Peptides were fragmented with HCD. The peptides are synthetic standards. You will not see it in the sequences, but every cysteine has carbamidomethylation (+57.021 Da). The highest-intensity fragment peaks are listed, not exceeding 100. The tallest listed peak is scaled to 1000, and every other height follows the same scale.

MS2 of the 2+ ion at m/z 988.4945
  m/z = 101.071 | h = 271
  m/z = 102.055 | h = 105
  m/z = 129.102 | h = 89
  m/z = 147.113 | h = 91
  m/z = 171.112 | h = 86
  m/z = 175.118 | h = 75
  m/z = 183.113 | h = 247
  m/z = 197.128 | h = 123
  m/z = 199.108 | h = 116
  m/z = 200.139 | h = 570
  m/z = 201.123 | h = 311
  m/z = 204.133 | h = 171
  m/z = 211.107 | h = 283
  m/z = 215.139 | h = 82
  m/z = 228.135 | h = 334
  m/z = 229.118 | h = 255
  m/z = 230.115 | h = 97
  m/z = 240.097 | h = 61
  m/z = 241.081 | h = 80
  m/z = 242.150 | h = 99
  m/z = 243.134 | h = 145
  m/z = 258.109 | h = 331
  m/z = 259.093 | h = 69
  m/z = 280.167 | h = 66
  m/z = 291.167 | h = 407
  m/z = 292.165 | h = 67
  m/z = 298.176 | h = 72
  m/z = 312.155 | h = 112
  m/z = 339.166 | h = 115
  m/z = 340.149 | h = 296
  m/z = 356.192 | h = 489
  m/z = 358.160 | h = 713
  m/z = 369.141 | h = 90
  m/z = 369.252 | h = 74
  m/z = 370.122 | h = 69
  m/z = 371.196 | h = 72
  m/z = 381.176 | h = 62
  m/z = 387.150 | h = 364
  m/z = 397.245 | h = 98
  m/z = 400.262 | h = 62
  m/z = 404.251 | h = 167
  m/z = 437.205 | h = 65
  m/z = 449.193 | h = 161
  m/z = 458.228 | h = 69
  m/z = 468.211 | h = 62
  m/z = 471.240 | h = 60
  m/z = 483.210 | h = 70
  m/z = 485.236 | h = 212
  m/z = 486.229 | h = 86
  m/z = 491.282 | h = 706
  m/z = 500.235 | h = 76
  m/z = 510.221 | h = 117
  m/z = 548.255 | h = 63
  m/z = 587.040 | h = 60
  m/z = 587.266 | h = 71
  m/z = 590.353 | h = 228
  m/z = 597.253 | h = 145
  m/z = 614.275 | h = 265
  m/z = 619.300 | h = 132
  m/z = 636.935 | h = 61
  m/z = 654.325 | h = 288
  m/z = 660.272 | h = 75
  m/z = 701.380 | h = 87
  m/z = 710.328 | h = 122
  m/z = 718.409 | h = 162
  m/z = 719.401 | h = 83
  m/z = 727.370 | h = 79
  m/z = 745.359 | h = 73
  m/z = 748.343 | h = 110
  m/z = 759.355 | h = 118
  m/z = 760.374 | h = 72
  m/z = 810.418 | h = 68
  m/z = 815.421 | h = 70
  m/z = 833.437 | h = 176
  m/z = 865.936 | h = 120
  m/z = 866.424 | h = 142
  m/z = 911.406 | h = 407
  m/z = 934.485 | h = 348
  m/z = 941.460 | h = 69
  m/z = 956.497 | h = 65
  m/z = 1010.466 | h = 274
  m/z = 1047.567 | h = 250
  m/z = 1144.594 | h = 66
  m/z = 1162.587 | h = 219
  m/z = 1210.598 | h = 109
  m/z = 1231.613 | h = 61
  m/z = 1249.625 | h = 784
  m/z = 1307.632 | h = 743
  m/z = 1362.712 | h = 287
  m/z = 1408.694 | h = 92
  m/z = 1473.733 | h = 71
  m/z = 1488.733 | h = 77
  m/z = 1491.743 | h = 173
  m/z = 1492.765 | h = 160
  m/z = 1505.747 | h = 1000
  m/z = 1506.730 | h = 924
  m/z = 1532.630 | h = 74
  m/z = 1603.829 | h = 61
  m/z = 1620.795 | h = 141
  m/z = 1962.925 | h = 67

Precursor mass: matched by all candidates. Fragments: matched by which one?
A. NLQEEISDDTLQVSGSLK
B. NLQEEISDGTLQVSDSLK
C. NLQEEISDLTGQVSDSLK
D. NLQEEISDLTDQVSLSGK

D fits best. Count of matched b and y ions: 16 for A, 12 for B, 14 for C and 19 for D.

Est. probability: 0.99
Peak identities: 101.071 immonium Q, 102.055 immonium E, 129.102 y1-H2O, 147.113 y1, 183.113 internal IS-H2O, 197.128 internal LT-H2O, 200.139 a2, 201.123 internal IS, 204.133 y2, 211.107 b2-NH3, 215.139 internal LT, 228.135 b2, 229.118 internal DL, 230.115 internal QE-CO, 240.097 internal QE-H2O, 241.081 internal EE-H2O, 242.150 internal LQ, 243.134 internal EI, 258.109 internal QE, 259.093 internal EE, 291.167 y3, 339.166 b3-NH3, 356.192 b3, 369.141 internal QEE-H2O, 387.150 internal QEE, 404.251 y4, 458.228 internal LTDQ, 468.211 b4-NH3, 485.236 b4, 491.282 y5, 500.235 internal LQEE, 590.353 y6, 597.253 b5-NH3, 614.275 b5, 701.380 y7-NH3, 718.409 y7, 815.421 y8-H2O, 833.437 y8, 866.424 y16-NH3^2+, 911.406 b8-H2O, 934.485 y9, 1047.567 y10, 1144.594 y11-H2O, 1162.587 y11, 1231.613 y12-H2O, 1249.625 y12, 1362.712 y13, 1473.733 y14-H2O, 1491.743 y14, 1620.795 y15